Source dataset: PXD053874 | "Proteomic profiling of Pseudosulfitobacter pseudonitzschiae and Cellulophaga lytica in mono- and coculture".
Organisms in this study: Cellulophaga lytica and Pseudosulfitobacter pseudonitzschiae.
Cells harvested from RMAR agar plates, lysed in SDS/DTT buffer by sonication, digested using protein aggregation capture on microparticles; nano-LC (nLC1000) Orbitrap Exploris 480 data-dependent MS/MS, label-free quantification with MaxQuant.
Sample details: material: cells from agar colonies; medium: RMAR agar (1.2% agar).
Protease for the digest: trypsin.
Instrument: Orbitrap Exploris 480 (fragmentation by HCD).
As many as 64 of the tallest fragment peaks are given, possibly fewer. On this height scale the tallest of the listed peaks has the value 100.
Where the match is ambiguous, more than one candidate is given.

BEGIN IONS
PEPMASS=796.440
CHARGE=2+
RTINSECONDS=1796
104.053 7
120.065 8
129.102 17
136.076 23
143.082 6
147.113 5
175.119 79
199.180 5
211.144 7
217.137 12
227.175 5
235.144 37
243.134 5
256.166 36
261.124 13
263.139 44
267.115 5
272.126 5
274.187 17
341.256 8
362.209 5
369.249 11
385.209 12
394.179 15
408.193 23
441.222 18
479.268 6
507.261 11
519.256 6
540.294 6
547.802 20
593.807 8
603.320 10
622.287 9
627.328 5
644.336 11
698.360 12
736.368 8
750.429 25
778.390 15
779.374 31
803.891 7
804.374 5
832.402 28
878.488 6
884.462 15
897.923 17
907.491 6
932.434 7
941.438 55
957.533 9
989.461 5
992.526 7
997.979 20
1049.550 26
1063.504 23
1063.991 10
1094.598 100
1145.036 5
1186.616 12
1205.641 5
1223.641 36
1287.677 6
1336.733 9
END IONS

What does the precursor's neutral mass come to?
With 1.00728 as the proton mass, (m/z − 1.00728) × 2 = 1590.865 Da.

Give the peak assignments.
[(175.119, "y1"), (274.187, "y2"), (627.328, "y5"), (698.360, "y6"), (884.462, "y8"), (1094.598, "y10"), (547.802, "y10++"), (1223.641, "y11"), (1336.733, "y12"), (143.082, "b2"), (256.166, "b3"), (369.249, "b4"), (1205.641, "y11-H2O"), (603.320, "y11-H2O++"), (341.256, "a4")]

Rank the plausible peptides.
1) AALIEPLSVATHDVR, high

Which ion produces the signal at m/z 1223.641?
That peak, m/z 1223.641, is y11: the last 11 residues (EPLSVATHDVR), charge 1+.

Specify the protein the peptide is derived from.
L-threonine 3-dehydrogenase (Celly_0408, F0RIB7, Cellulophaga lytica), residues 140 to 154.

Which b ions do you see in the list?
b2, b3 and b4.

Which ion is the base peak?
m/z 1094.598: y10, the last 10 residues (PLSVATHDVR), charge 1+.